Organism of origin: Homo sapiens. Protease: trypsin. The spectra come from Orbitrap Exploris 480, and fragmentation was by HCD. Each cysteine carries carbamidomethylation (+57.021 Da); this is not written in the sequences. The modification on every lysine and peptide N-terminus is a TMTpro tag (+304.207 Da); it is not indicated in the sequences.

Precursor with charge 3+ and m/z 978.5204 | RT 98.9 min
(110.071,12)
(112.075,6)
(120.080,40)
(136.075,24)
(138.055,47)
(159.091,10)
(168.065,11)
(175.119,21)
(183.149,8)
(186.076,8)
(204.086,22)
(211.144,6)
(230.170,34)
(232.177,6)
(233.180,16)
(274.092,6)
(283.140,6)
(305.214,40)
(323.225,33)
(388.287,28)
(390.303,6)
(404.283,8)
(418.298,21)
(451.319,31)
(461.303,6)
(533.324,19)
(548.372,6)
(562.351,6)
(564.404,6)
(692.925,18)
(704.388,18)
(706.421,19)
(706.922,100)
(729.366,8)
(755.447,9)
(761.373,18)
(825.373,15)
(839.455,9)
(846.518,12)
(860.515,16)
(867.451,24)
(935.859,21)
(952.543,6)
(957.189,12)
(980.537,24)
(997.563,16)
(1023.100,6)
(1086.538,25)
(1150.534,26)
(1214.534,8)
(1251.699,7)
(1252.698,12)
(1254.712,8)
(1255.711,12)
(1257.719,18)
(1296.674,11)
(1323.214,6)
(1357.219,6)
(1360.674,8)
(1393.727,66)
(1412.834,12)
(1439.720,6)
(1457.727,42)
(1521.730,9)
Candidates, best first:
  LDGNYLKPPIPLDLM(+15.99)M(+15.99)CFR: very high
Mass error: -4.0 ppm
Matched intensity: 46%
Organism: Homo sapiens
Order taken from the database: G3-N4, P9-I10, P11-D13, L14-F18
Ions assigned:
(110.071,12) = unassigned
(112.075,6) = unassigned
(120.080,40) = immonium F
(136.075,24) = immonium Y
(138.055,47) = unassigned
(159.091,10) = unassigned
(168.065,11) = unassigned
(175.119,21) = y1
(183.149,8) = unassigned
(186.076,8) = unassigned
(204.086,22) = unassigned
(211.144,6) = unassigned
(230.170,34) = unassigned
(232.177,6) = unassigned
(233.180,16) = unassigned
(274.092,6) = unassigned
(283.140,6) = unassigned
(305.214,40) = tag ion
(323.225,33) = unassigned
(388.287,28) = unassigned
(390.303,6) = a1
(404.283,8) = unassigned
(418.298,21) = b1
(451.319,31) = unassigned
(461.303,6) = unassigned
(533.324,19) = b2
(548.372,6) = unassigned
(562.351,6) = a3
(564.404,6) = unassigned
(692.925,18) = unassigned
(704.388,18) = b4
(706.421,19) = unassigned
(706.922,100) = b7(2+)
(729.366,8) = unassigned
(755.447,9) = b8(2+)
(761.373,18) = unassigned
(825.373,15) = y6-CH4SO
(839.455,9) = a5
(846.518,12) = unassigned
(860.515,16) = b10(2+)
(867.451,24) = b5
(935.859,21) = unassigned
(952.543,6) = a6
(957.189,12) = precursor-CH4SO(3+)
(980.537,24) = b6
(997.563,16) = unassigned
(1023.100,6) = b13(2+)
(1086.538,25) = unassigned
(1150.534,26) = y9-CH4SO
(1214.534,8) = y9
(1251.699,7) = unassigned
(1252.698,12) = unassigned
(1254.712,8) = unassigned
(1255.711,12) = unassigned
(1257.719,18) = unassigned
(1296.674,11) = unassigned
(1323.214,6) = unassigned
(1357.219,6) = unassigned
(1360.674,8) = y11-CH4SO
(1393.727,66) = unassigned
(1412.834,12) = b7
(1439.720,6) = unassigned
(1457.727,42) = y12-CH4SO
(1521.730,9) = y12